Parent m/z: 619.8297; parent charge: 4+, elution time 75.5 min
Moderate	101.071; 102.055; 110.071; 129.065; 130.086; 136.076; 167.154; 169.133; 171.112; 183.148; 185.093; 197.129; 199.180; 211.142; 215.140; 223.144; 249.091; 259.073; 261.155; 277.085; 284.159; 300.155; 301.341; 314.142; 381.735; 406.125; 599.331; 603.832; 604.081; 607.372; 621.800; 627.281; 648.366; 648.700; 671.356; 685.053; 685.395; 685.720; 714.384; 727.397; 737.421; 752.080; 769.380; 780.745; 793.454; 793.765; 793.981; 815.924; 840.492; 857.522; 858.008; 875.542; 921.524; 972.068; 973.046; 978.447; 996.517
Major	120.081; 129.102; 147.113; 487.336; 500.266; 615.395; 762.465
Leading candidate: M[Oxidation]EEQTQQIRLQAEIFQARLK 99%
Modified residues: oxidation on M1 | Molecular formula: C106H178N32O34S | Share of listed intensity explained: 45% | Bond coverage: 10 of 19 | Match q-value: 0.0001 | Protein's organism: Mus musculus | Observed mass: 2475.290 Da | Stretches of unproven order: M1-E2, Q7-E13, A17-L19
Ion assignments: 147.113 -> y_1, 487.336 -> y_4, 615.395 -> y_5, 762.465 -> y_6, 381.735 -> y_6(2+), 875.542 -> y_7, 857.522 -> y_14(2+), 921.524 -> y_15(2+), 972.068 -> y_16(2+), 648.366 -> y_16(3+), 277.085 -> b_2, 406.125 -> b_3, 129.102 -> y_1-H2O, 130.086 -> y_1-NH3, 259.073 -> b_2-H2O, 249.091 -> a_2, 603.832 -> precursor-CH4SO(4+), 101.071 -> imm Q, 102.055 -> imm E, 120.081 -> imm F, 604.081 -> precursor-CH4SO(4+)+i, 648.700 -> y_16(3+)+i
Another precursor seems to contribute: VAEVLQVPPMR (2+), giving 171.112 -> b_2, 300.155 -> b_3, 500.266 -> y_4, 599.331 -> y_5, 727.397 -> y_6

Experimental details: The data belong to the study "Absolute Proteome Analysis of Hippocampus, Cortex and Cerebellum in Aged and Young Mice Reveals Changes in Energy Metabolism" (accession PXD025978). Taxonomy: Mus musculus. Experimental condition: strain: C57BL/10J; extract: SDS lysate, MED FASP LysC and trypsin digest. The protease here was trypsin. Acquisition details: instrument Q Exactive HF, fragmentation HCD.